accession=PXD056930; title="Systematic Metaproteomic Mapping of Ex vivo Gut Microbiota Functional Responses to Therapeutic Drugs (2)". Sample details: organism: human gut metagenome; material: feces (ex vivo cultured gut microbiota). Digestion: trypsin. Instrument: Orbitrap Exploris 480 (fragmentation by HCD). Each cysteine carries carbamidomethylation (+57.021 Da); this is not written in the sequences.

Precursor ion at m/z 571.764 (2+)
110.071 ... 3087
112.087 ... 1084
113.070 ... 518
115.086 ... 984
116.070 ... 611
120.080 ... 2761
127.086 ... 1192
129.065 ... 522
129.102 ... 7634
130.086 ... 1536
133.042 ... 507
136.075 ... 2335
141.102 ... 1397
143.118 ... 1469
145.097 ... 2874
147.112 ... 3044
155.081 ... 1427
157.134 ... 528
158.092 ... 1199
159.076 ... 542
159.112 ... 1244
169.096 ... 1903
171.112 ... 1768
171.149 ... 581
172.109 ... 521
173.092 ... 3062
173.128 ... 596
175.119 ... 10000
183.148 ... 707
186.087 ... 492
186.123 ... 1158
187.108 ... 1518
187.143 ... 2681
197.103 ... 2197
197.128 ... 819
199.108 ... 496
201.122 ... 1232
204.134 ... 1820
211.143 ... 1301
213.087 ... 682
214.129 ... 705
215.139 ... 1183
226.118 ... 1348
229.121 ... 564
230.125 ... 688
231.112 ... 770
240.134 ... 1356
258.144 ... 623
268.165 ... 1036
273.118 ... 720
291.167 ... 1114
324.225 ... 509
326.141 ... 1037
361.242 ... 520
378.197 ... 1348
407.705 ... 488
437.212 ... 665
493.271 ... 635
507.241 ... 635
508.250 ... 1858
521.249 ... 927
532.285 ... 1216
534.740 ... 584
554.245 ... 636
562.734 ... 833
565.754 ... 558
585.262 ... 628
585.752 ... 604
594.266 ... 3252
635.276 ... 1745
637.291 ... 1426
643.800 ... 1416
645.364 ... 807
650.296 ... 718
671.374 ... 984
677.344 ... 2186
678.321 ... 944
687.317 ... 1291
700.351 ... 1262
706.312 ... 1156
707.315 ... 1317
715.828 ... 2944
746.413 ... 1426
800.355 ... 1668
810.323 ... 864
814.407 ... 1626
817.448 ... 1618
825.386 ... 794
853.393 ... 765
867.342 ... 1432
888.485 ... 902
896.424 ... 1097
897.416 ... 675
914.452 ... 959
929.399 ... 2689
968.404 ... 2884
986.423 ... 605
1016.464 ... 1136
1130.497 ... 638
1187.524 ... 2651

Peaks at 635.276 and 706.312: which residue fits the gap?
The spacing of 71.036 matches alanine (A), whose residue mass is 71.037.

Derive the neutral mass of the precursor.
1141.513 Da, obtained as 2 × (m/z − 1.00728).

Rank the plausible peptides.
GREYEAFDR, confident, 99%

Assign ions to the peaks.
112.09 [Imm-R-NH3], 120.08 [Imm-F], 136.08 [Imm-Y], 158.09 [y1-NH3], 175.12 [y1], 197.10 [b2-NH3], 214.13 [b2], 273.12 [y2-NH3], 326.14 [b3-NH3], 437.21 [y3], 508.25 [y4], 534.74 [y8-NH3++], 635.28 [b5], 637.29 [y5], 678.32 [a6], 706.31 [b6], 800.36 [y6], 929.40 [y7], 968.40 [b8]
Further peaks fit a co-eluting peptide: ATIGSVGNSDHGLESSGK, 3+, precursor 572.61. Ions: 147.11 [y1], 173.09 [b2], 204.13 [y2], 291.17 [y3], 378.20 [y4], 507.24 [y5], 677.34 [y7], 814.41 [y8], 1016.46 [y10], 1130.50 [y11], 1187.52 [y12]